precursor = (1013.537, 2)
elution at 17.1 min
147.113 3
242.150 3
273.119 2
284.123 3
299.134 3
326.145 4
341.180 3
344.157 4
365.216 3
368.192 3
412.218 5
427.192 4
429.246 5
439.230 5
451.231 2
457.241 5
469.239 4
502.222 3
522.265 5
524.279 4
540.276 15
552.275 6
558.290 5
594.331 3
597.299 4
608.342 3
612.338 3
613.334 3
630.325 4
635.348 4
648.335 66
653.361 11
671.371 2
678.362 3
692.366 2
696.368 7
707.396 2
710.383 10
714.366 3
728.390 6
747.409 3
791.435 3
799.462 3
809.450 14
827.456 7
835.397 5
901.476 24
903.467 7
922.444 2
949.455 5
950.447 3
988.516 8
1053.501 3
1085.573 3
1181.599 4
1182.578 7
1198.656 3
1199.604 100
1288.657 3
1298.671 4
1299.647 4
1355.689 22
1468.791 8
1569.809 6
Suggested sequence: AGSGALTLGVPNSPGVPADFAK
Confidence: secure
Modified residues: none | Monoisotopic mass: 2025.0531 Da | Share of listed intensity explained: 79% | Backbone bonds with an ion: 13 of 21 | Observed mass: 2025.059 Da
Fragment annotation: 147.113: y1 | 242.150: int GAL | 273.119: b4 | 284.123: int PAD | 299.134: int PNS | 326.145: b5-18 | 341.180: int SPGV | 344.157: b5 | 365.216: y3 | 368.192: int GVPN | 429.246: a6 | 439.230: b6-18 | 457.241: b6 | 540.276: b7-18 | 552.275: int PNSPGV | 558.290: b7 | 630.325: y6-18 | 648.335: y6 | 653.361: b8-18 | 671.371: b8 | 678.362: y14^2 | 710.383: b9-18 | 728.390: b9 | 747.409: y7 | 799.462: a10 | 809.450: b10-18 | 827.456: b10 | 901.476: y9 | 988.516: y10 | 1181.599: y12-18 | 1182.578: y12-17 | 1199.604: y12 | 1298.671: y13 | 1355.689: y14 | 1468.791: y15 | 1569.809: y16

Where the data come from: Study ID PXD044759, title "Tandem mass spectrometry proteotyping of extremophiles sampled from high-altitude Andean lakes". Experimental condition: organism: unclassified Chromatiaceae bacterium; strain: isolate SS13; material: cells. Digestion enzyme: trypsin. For these measurements the instrument was Q Exactive HF.